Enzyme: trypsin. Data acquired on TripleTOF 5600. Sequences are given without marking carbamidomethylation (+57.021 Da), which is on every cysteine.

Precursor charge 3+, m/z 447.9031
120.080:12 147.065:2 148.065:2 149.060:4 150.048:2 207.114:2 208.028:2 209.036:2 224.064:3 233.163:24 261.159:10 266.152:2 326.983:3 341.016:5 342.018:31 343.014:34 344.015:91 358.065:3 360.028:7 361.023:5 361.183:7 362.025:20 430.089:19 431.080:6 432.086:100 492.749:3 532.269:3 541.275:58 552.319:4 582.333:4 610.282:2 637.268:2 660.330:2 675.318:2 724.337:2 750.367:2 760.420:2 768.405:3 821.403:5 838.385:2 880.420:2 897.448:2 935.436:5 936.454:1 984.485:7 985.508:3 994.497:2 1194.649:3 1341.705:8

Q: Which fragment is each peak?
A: 582.33 is y5, 768.41 is y6, 897.45 is y7, 984.49 is y8, 492.75 is y8^2+, 361.18 is y9^3+, 261.16 is b2, 541.28 is b9^2+, 880.42 is y7-17, 532.27 is b9-18^2+, 233.16 is a2, 637.27 is int. PSEWH, 120.08 is Imm-F

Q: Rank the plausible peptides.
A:
1. FLPSEWHIANK, probability 99%